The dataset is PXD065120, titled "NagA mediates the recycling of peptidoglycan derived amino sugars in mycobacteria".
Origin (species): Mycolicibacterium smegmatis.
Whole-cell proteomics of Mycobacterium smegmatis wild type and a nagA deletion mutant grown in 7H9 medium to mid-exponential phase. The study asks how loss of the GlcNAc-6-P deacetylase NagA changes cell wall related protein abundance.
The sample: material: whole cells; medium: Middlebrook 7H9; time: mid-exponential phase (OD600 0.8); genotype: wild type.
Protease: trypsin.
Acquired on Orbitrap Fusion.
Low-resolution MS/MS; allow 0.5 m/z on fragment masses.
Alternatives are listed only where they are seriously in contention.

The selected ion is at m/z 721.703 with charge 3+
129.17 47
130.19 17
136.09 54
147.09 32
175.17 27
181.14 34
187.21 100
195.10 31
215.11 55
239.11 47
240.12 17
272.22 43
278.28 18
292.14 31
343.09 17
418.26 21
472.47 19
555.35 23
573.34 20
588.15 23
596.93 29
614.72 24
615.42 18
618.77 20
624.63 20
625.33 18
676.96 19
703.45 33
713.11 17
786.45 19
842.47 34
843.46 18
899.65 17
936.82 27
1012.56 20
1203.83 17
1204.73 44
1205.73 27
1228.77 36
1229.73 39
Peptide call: YQPGHVLNLEGISAEHGVSR [0.90]
PTMs: none
Elemental formula: C94H147N29O30
Explained intensity: 32%
Bonds covered: 9 of 19
From protein: GntR-family protein transcriptional regulator (MSMEG_0454, A0QPM9)
Order taken from the database: Y1-Q2, H5-E10, G11-I12, S13-E15, V18-S19
Labelled peaks:
129.17 47 [?]
130.19 17 [?]
136.09 54 [immonium Y]
147.09 32 [?]
175.17 27 [y1]
181.14 34 [y3++]
187.21 100 [?]
195.10 31 [b3++]
215.11 55 [?]
239.11 47 [?]
240.12 17 [?]
272.22 43 [?]
278.28 18 [y5++]
292.14 31 [b2]
343.09 17 [?]
418.26 21 [y4]
472.47 19 [?]
555.35 23 [y5]
573.34 20 [y16+++]
588.15 23 [?]
596.93 29 [?]
614.72 24 [?]
615.42 18 [?]
618.77 20 [y12-H2O++ or y18-H2O+++]
624.63 20 [?]
625.33 18 [?]
676.96 19 [?]
703.45 33 [?]
713.11 17 [?]
786.45 19 [?]
842.47 34 [y8]
843.46 18 [y8 isotope]
899.65 17 [?]
936.82 27 [y18++]
1012.56 20 [y10]
1203.83 17 [?]
1204.73 44 [?]
1205.73 27 [?]
1228.77 36 [?]
1229.73 39 [?]